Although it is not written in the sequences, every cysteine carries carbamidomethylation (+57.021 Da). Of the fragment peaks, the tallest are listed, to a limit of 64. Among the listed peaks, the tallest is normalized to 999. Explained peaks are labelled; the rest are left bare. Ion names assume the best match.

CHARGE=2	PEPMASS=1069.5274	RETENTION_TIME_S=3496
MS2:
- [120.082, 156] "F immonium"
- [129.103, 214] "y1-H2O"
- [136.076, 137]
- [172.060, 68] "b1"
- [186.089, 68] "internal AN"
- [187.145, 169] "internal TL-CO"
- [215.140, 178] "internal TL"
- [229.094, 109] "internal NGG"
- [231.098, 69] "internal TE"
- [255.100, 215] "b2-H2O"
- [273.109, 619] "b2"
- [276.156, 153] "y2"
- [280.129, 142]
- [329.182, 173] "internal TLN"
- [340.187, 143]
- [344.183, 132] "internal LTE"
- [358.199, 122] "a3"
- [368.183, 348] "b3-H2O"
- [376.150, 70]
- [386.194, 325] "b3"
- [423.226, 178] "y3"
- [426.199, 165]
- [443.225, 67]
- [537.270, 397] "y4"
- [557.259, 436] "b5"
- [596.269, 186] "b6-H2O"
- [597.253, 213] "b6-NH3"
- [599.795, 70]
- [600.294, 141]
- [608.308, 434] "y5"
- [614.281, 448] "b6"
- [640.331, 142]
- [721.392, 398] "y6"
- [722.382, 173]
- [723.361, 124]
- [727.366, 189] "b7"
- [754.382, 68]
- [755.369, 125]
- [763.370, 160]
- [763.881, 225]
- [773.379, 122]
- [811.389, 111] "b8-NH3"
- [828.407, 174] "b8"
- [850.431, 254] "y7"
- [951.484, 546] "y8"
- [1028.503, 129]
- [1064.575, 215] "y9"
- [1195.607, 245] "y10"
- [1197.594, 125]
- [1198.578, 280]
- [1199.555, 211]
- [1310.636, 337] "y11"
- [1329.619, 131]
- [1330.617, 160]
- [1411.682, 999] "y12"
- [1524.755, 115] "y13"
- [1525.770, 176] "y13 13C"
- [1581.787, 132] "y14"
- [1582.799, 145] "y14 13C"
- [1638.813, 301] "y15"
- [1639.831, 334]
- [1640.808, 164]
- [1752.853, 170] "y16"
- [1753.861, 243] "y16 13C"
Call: (ac)-ETLNGGITDMLTELANFEK 0.99
Mass error: +7.2 ppm; Explained intensity: 74%; Stretches of unproven order: E18-K19

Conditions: Organism of origin: Homo sapiens. Fragmentation mode: HCD.